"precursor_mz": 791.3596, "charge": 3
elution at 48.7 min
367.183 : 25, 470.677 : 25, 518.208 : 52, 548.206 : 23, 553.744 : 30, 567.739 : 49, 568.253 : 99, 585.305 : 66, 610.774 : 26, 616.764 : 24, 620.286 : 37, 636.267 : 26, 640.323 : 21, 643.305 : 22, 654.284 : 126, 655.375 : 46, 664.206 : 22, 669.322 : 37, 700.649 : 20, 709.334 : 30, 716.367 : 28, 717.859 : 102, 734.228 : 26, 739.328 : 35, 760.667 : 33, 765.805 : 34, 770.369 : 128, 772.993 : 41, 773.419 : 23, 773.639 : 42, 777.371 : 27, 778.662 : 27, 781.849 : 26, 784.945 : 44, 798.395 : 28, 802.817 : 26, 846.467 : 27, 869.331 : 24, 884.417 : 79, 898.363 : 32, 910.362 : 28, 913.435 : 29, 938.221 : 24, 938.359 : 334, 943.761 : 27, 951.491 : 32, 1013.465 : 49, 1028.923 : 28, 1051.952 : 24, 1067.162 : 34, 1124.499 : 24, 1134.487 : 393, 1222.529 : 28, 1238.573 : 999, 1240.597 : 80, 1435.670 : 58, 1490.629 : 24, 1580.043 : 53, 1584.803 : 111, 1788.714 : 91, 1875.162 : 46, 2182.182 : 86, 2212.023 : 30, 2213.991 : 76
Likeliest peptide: RM(+15.99)EDEGGFPVPQENGQPESPR
Estimated confidence: 90%
PTMs: oxidation on M2 | Precursor error: +3.0 ppm | Cleavages seen: 8 of 20 | Source protein: Protein FAM83H (FAM83H, Q6ZRV2) | Precursor neutral mass: 2371.057 Da
Assigned peaks: 585.305: y5 | 770.369: y7 | 884.417: y8 | 1013.465: y9 | 1238.573: y11 | 669.322: y12++ | 717.859: y13++ | 548.206: b4 | 938.359: b8 | 518.208: b9++ | 1134.487: b10 | 567.739: b10++ | 1124.499: y10-NH3 | 610.774: y11-H2O++ | 709.334: y13-NH3++ | 910.362: a8 | 654.284: PQENGQ internal

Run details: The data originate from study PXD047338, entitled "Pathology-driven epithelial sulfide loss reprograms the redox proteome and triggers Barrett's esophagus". Organism of origin: Homo sapiens. Proteins were cut into peptides with trypsin. Instrument: timsTOF Pro 2.